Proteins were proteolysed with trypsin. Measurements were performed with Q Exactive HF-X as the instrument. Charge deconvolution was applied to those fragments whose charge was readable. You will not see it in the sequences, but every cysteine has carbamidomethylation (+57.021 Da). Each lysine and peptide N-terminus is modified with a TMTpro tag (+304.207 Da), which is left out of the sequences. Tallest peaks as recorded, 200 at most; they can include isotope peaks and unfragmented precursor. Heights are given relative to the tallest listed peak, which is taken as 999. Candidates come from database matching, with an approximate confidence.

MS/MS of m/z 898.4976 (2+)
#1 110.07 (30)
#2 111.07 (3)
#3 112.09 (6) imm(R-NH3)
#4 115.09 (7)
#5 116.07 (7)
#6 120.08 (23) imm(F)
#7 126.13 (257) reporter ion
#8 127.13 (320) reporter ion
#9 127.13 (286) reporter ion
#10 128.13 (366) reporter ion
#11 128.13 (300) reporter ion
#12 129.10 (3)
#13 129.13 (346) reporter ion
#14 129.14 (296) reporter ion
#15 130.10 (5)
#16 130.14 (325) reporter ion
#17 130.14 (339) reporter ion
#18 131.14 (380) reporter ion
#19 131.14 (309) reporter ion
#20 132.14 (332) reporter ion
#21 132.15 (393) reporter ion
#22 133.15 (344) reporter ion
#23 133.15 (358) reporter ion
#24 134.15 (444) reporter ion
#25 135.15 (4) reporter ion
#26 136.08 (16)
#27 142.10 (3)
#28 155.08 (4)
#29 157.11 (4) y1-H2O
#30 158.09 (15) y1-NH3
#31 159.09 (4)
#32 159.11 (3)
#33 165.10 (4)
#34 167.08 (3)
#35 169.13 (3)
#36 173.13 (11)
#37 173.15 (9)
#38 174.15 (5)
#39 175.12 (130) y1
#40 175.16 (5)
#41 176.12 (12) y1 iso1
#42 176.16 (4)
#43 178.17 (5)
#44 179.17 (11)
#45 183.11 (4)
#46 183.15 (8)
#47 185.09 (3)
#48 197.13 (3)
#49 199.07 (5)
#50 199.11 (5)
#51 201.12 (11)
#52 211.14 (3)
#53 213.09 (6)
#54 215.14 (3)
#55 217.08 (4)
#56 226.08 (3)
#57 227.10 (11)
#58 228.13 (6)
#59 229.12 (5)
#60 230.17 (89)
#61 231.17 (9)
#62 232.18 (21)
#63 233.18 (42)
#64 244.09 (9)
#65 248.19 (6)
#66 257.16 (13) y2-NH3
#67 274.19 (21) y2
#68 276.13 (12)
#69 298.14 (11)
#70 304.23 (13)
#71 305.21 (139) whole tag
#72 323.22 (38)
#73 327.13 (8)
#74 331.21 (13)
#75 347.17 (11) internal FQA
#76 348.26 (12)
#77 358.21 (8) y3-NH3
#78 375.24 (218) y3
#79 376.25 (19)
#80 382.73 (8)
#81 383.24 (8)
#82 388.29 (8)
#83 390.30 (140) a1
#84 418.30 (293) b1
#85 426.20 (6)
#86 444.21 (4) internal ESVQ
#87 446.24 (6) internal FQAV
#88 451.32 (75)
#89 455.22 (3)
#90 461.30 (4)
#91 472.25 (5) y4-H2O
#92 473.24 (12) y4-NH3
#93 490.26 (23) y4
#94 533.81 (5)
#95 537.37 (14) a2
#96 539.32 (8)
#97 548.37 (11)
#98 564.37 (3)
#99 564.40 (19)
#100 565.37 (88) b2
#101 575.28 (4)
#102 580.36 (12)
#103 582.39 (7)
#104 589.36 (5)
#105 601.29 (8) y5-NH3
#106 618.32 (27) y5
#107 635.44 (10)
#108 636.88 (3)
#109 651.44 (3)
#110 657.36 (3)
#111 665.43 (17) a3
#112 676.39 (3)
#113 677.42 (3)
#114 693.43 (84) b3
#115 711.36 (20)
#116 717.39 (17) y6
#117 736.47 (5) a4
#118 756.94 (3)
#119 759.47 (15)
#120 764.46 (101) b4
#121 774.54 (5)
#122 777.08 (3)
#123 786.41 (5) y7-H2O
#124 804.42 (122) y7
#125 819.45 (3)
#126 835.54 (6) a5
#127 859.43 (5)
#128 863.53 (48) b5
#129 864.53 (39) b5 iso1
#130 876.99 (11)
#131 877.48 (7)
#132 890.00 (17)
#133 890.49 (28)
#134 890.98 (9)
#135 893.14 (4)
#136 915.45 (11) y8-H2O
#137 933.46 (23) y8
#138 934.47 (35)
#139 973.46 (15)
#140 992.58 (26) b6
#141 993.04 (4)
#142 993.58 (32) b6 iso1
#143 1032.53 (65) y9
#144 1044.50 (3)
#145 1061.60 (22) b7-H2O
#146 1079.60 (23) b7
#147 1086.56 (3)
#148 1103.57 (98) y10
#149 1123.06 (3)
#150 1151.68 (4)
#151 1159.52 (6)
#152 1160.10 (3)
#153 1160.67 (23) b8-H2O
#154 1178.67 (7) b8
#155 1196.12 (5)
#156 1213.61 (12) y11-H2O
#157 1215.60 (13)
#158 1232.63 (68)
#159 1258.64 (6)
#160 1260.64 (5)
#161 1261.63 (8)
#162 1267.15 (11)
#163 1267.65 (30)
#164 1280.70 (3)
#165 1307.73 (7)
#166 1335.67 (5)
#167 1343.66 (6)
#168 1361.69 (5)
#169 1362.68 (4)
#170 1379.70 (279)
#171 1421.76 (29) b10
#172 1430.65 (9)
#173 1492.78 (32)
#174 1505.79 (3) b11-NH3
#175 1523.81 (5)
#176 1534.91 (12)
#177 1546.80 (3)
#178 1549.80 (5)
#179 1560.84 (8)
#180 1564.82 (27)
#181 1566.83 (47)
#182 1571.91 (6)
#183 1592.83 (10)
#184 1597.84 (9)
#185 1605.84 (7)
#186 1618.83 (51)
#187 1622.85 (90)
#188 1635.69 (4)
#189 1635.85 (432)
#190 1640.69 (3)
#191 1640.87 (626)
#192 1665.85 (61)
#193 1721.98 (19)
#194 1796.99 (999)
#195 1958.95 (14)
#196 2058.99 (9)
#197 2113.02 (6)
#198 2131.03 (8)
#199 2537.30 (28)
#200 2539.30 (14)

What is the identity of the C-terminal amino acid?
Arginine, written R.

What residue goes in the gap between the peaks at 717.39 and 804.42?
The gap is 87.03, which matches serine (S), residue mass 87.03.

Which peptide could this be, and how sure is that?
{"IFQAVESVQDTVR": "near certain, 99%"}

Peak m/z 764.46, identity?
Identity of m/z 764.46: b4 - the first 4 residues (IFQA), charge 1+.

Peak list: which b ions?
b1, b2, b3, b4, b5, b6, b7, b8 and b10.

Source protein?
phenylalanine--tRNA ligase (FARSA, A0A9F2W8P8), residues 138 to 150.

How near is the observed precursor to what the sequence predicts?
Expected m/z 898.4973; deviation +0.3 ppm.